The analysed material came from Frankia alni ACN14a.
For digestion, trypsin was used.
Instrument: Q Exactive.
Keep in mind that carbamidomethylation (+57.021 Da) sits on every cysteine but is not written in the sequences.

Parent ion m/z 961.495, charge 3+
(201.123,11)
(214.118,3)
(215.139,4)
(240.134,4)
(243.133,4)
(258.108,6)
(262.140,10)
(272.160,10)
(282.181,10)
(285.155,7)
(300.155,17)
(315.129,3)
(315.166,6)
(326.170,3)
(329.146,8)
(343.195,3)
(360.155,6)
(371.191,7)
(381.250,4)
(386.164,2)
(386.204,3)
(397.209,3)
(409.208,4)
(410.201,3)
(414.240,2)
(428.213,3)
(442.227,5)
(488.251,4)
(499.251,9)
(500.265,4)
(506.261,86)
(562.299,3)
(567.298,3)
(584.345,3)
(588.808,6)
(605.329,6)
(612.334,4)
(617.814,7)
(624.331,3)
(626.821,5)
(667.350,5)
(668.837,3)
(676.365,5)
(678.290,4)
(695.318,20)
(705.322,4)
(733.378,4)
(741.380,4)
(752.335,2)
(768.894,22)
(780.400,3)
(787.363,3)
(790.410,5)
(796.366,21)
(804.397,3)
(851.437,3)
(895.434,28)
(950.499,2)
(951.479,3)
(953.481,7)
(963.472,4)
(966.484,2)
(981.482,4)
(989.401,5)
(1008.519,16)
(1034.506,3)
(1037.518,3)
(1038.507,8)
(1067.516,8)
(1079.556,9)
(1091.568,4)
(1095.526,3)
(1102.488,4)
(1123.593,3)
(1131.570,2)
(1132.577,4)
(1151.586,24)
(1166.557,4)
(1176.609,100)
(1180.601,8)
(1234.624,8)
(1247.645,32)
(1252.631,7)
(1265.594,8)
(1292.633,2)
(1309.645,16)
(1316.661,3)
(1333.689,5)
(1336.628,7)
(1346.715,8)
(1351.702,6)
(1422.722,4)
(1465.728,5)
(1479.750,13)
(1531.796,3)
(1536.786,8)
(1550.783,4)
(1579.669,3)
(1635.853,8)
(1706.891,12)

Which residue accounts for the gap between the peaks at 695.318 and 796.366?
The interval measures 101.048 and matches threonine (T), residue mass 101.048.

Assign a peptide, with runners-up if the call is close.
  TVAVEWASHGITVNAVAPAIVTPMYER 0.90

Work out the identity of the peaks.
695.318 → y5
796.366 → y6
895.434 → y7
1008.519 → y8
1079.556 → y9
1176.609 → y10
588.808 → y10²⁺
1247.645 → y11
624.331 → y11²⁺
1346.715 → y12
1531.796 → y14
201.123 → b2
272.160 → b3
981.482 → b9
1038.507 → b10
1151.586 → b11
1252.631 → b12
626.821 → b12²⁺
1351.702 → b13
733.378 → b14²⁺
1536.786 → b15
768.894 → b15²⁺
1635.853 → b16
1706.891 → b17
678.290 → y5-NH3
963.472 → b9-H2O
1234.624 → b12-H2O
617.814 → b12-H2O²⁺
1333.689 → b13-H2O
667.350 → b13-H2O²⁺
953.481 → a9
1123.593 → a11
214.118 → VN internal
215.139 → IT internal
240.134 → APA internal
282.181 → PAI internal
285.155 → VNA internal
300.155 → AVE internal
315.166 → TVN internal
381.250 → PAIV internal
386.204 → TVNA internal

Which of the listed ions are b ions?
b2, b3, b9, b10, b11, b12, b13, b14, b15, b16 and b17.

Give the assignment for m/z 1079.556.
Identity of m/z 1079.556: y9 - the last 9 residues (AIVTPMYER), charge 1+.

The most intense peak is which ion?
m/z 1176.609, ion y10, the last 10 residues (PAIVTPMYER), charge 1+.